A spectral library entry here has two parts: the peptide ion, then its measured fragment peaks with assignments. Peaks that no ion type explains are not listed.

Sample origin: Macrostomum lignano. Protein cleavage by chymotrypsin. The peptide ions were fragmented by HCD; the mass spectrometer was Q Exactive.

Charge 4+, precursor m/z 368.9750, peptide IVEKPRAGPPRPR
(102.06, 2) [immonium E] (112.09, 2) [immonium R-NH3]
(157.11, 2) [y1-H2O+] (175.12, 4) [y1+]
(185.16, 28) [a2+] (195.11, 1) [int PP]
(201.12, 9) [int VE-CO] (213.16, 5) [b2+]
(229.12, 4) [int VE] (254.16, 1) [y2-H2O+]
(255.14, 1) [y2-NH3+] (272.17, 4) [y2+]
(311.69, 2) [y5++] (335.20, 6) [y9+++]
(375.72, 3) [y7++] (377.90, 35) [y10+++]
(420.91, 78) [y11+++] (445.26, 1) [y8-NH3++]
(453.94, 100) [y12+++] (493.79, 27) [y9-NH3++]
(502.30, 13) [y9++] (508.30, 4) [y4-NH3+]
(557.83, 7) [y10-NH3++] (566.35, 8) [y10++]
(621.86, 1) [y11-H2O++] (622.35, 7) [y11-NH3++]
(630.87, 7) [y11++]
Match confidence: very high